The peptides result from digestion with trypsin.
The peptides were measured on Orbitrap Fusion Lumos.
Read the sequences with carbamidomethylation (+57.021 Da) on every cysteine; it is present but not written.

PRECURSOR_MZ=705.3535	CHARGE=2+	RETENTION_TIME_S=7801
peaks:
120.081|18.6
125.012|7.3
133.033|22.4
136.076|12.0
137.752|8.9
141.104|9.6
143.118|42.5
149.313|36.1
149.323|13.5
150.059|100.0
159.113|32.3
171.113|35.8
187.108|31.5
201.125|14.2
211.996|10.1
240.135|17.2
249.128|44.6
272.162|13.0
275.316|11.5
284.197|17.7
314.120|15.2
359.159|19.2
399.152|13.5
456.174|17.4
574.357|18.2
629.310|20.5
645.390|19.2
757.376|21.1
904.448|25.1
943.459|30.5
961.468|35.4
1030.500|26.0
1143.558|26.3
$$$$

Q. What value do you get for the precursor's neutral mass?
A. Mass (neutral) 1408.692 Da, computed as (m/z − 1.00728) × 2.

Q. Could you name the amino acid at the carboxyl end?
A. Methionine (M).

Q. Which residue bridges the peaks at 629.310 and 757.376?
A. The two peaks differ by 128.066; this matches glutamine (Q), residue mass 128.059.

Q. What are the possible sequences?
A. GILDTEQFGLSVM (high)

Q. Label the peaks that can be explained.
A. 120.081 (F immonium), 143.118 (a2), 150.059 (y1), 159.113 (internal SV-CO), 171.113 (b2), 187.108 (internal SV), 201.125 (internal LS), 249.128 (y2), 284.197 (b3), 359.159 (internal TEQ), 629.310 (b6), 757.376 (b7), 904.448 (b8), 943.459 (b9-H2O), 961.468 (b9)

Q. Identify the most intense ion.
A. The identity of the m/z 150.059 peak is y1: the last residue (M), charge 1+.

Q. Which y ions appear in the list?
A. y1 and y2.